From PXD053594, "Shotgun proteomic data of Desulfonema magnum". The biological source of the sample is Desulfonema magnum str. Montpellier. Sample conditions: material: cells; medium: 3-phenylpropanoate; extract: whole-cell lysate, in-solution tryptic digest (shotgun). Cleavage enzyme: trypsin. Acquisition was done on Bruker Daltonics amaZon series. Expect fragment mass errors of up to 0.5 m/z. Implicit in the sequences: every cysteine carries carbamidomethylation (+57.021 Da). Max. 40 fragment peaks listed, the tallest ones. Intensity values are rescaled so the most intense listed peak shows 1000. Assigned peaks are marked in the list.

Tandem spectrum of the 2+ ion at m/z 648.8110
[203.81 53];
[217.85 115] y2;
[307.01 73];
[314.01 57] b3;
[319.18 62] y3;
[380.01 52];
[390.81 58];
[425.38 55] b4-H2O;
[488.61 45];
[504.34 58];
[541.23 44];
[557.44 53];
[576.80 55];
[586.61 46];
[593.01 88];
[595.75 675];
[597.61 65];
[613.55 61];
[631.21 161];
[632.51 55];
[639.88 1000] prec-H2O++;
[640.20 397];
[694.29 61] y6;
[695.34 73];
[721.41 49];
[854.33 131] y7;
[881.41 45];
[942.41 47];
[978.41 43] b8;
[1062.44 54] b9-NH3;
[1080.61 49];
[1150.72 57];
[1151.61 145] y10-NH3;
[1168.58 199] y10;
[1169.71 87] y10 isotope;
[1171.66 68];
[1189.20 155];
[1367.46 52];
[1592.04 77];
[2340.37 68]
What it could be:
  KGQECPFMTAK: 0.99
Explained intensity: 42%
Bonds covered: 6 of 10
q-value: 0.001
Taxon: Desulfonema magnum